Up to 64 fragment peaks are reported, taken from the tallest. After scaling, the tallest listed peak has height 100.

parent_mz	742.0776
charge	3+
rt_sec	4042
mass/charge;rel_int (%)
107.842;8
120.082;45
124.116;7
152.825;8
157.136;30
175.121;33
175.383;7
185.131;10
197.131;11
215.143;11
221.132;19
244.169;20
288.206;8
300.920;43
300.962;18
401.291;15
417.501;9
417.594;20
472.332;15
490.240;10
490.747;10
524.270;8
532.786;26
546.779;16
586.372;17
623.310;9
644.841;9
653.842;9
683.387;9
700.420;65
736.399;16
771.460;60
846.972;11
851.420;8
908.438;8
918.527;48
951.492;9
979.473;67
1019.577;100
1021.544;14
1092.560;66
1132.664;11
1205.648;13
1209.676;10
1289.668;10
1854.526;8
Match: AIDWHLDQIITFANNALIR 99%
PTMs: none
Formula: C102H158N28O28
Calculated mass: 2223.1800 Da
Error: +13.9 ppm
Intensity explained: 73%
Bond coverage: 14 of 18
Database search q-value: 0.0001
Protein: Protein translocase subunit SecA (secA, A0AB35G0V7)
Position in protein: 666-684
Neutral mass: 2223.211 Da
Annotation: 120.08 (imm(F)), 157.14 (a2), 175.12 (y1), 185.13 (b2), 197.13 (internal IT-18), 215.14 (internal IT), 288.21 (y2), 401.29 (y3), 472.33 (y4), 490.24 (b8^2+), 546.78 (b9^2+), 586.37 (y5), 623.31 (b5), 644.84 (b11-18^2+), 653.84 (b11^2+), 683.39 (y6-17), 700.42 (y6), 736.40 (precursor-17^3+), 771.46 (y7), 851.42 (b7), 918.53 (y8), 979.47 (b8), 1019.58 (y9), 1092.56 (b9), 1132.66 (y10), 1205.65 (b10), 1289.67 (b11-17)

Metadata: Experimental condition: material: bacterial cells; medium: meat simulation medium; time: exponential growth phase. Digestion enzyme: trypsin. Acquisition details: instrument Q Exactive HF-X, fragmentation HCD.